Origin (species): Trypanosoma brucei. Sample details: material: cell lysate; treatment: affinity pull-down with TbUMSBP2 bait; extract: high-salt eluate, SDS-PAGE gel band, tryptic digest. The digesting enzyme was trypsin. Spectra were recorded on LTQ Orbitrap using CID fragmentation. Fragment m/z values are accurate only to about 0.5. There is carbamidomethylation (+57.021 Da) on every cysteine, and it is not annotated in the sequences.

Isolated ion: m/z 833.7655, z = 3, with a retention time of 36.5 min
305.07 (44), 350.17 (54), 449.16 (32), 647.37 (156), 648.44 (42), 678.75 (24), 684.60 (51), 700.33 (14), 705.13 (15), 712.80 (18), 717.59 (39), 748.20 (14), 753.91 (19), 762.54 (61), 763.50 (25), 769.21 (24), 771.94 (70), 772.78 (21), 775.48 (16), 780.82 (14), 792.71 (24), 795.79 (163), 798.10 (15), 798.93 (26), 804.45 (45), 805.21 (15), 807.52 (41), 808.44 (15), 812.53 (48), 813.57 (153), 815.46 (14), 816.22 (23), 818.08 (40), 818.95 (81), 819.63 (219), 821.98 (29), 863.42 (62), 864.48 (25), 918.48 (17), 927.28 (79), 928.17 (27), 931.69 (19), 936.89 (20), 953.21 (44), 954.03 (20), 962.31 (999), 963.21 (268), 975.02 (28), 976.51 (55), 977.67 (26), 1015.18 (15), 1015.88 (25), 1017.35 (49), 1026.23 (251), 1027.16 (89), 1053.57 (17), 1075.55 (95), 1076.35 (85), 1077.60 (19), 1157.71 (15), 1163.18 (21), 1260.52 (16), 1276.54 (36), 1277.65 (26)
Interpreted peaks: y7 at 647.37; y9 at 863.42; y10 at 976.51; y11 at 1075.55; y19 2+ at 962.31; y20 2+ at 1026.23; y23 3+ at 795.79; b3 at 350.17; b4 at 449.16; b15 2+ at 818.95; b23 2+ at 1163.18; y7 isotope at 648.44; y9 isotope at 864.48; y10 isotope at 977.67
Proposed sequence: DAYVKPLQEASSIVLTDGASTGVR and a sodium ion in place of a proton (+21.982 Da), position not fixed by the fragments
Chance of being right: 40%
Alternative assignments: none